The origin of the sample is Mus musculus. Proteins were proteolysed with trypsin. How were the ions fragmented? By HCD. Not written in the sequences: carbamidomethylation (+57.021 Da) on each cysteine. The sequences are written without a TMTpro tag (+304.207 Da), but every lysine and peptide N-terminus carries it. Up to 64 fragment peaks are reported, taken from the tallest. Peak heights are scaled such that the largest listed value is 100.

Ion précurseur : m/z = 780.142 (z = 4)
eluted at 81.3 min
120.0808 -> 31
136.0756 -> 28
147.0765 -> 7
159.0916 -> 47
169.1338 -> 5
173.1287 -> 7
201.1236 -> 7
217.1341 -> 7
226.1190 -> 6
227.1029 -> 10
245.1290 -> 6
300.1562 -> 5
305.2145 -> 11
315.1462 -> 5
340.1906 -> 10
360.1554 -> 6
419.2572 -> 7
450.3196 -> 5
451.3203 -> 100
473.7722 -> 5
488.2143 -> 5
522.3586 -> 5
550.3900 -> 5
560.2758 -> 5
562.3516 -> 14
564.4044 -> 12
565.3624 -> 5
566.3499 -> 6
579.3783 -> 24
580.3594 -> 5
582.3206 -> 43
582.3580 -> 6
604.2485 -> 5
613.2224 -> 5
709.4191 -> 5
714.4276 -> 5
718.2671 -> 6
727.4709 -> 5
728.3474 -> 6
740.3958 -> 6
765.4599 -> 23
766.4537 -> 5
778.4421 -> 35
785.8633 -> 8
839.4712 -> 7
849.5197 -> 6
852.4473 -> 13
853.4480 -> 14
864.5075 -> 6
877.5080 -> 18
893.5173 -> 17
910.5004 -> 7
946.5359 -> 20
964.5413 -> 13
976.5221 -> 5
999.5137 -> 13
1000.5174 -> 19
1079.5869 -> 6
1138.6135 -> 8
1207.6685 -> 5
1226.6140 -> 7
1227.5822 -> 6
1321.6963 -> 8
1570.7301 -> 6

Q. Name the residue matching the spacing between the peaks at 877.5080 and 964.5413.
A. Gap of 87.0333 observed, consistent with residue mass 87.0320 for serine (S).

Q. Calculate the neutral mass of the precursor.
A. With 1.00728 as the proton mass, (m/z − 1.00728) × 4 = 3116.539 Da.

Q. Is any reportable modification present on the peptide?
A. The answer is no.

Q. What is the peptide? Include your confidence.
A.
1) NYPVVSIEDPFDQDDWGAWQK, 99%

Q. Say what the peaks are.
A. 451.3203 -> y1; 159.0916 -> imm(W); 582.3206 -> b2; 778.4421 -> b4; 120.0808 -> imm(F); 136.0756 -> imm(Y); 579.3783 -> y2; 765.4599 -> y3; 946.5359 -> b6-H2O; 877.5080 -> b5; 893.5173 -> y5; 562.3516 -> y2-NH3; 964.5413 -> b6; 305.2145 -> whole tag; 1321.6963 -> b9; 419.2572 -> b1; 217.1341 -> int PF-CO; 201.1236 -> int SI; 173.1287 -> int SI-CO; 718.2671 -> int PFDQDD; 245.1290 -> int PF; 849.5197 -> a5; 1079.5869 -> y6; 360.1554 -> int DPF; 488.2143 -> int PFDQ; 315.1462 -> int WQ

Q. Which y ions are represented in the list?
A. y1, y2, y3, y5 and y6.

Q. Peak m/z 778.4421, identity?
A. The peak at m/z 778.4421 belongs to b4, i.e. the first 4 residues (NYPV), charge 1+.

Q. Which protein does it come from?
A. Alpha-enolase (Eno1, P17182), residues 286 to 306.